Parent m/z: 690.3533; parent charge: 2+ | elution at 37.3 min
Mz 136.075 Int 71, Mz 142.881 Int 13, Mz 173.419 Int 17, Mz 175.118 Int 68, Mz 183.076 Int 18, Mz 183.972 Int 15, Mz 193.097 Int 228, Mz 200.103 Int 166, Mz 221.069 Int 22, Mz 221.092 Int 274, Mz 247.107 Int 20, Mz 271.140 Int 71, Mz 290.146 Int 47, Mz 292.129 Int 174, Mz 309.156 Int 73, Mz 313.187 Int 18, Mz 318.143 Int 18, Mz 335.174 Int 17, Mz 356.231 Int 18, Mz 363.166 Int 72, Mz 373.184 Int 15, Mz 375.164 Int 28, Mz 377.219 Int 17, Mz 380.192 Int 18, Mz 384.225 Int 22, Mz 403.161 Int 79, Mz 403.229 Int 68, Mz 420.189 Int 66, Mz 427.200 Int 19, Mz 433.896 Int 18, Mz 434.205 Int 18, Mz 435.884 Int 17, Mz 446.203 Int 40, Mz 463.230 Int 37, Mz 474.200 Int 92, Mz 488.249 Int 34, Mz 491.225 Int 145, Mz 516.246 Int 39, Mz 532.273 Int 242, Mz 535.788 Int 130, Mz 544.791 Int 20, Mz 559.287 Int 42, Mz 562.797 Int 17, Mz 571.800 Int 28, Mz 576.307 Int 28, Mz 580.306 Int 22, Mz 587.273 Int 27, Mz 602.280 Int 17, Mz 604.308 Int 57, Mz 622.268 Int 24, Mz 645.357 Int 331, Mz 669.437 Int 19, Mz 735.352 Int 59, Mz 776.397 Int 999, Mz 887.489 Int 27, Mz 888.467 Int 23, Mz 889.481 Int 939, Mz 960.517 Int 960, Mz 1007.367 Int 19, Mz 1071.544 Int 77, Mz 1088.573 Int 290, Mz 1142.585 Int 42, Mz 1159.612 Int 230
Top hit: GYAQAIMIELDR (confidence 0.99)
PTMs: none | Theoretical neutral mass: 1378.6915 Da | Matched intensity: 90% | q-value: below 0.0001 | Source protein: ATP synthase subunit delta (atpD2, A0A0D8FWA4) | Order not shown by the fragments: G1-Y2
Marked peaks:
136.075	immonium Y
175.118	y1
193.097	a2
200.103	int AQ
221.092	b2
271.140	int AQA
290.146	y2
292.129	b3
313.187	int QAI
363.166	int YAQ
380.192	y6-NH3++
384.225	int AQAI
403.161	b4-NH3
403.229	y3
420.189	b4
434.205	int YAQA
463.230	a5
474.200	b5-NH3
491.225	b5
532.273	y4
535.788	y9-H2O++
544.791	y9++
571.800	y10-NH3++
580.306	y10++
604.308	b6
645.357	y5
735.352	b7
776.397	y6
889.481	y7
960.517	y8
1071.544	y9-NH3
1088.573	y9
1142.585	y10-NH3
1159.612	y10

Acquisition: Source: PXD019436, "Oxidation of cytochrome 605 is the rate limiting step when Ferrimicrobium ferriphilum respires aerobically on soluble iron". Organism of origin: Ferrimicrobium acidiphilum DSM 19497. Recorded for this sample: strain: DSM 19497; material: cells. Proteolytic enzyme: trypsin. Acquisition: HCD on Orbitrap Fusion.